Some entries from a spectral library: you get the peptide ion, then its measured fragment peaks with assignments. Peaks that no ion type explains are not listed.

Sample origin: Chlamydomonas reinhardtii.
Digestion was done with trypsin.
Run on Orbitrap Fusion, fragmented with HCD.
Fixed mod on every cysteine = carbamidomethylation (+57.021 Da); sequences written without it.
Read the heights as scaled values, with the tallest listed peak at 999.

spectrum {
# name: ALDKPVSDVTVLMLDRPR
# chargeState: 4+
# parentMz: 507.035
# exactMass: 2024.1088
M/Z;Relative;Ion
157.133;425;a2
175.119;92;y1
185.128;81;b2
214.640;91;y3²⁺
272.171;61;y2
394.216;104;y6²⁺
399.189;65;int. PVSD
413.717;64;b8²⁺
428.272;213;y3
450.757;303;y7²⁺
500.292;247;y8²⁺
500.792;255;y8²⁺+i
533.296;147;y14³⁺
541.812;73;y9-H2O²⁺
550.815;999;y9²⁺
600.349;169;y10²⁺
614.336;60;y16³⁺
656.384;67;y5
657.863;112;y11²⁺
701.379;217;y12²⁺
750.912;149;y13²⁺
826.431;285;b8
925.495;61;b9
}
Posterior probability: 99%

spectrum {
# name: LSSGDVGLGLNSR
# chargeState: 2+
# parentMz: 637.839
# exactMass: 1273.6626
M/Z;Relative;Ion
173.128;242;a2
175.119;147;y1
201.123;158;b2
546.300;454;y5
716.404;999;y7
815.473;395;y8
987.519;164;y10
1074.557;206;y11
1161.582;190;y12
}
Posterior probability: 99%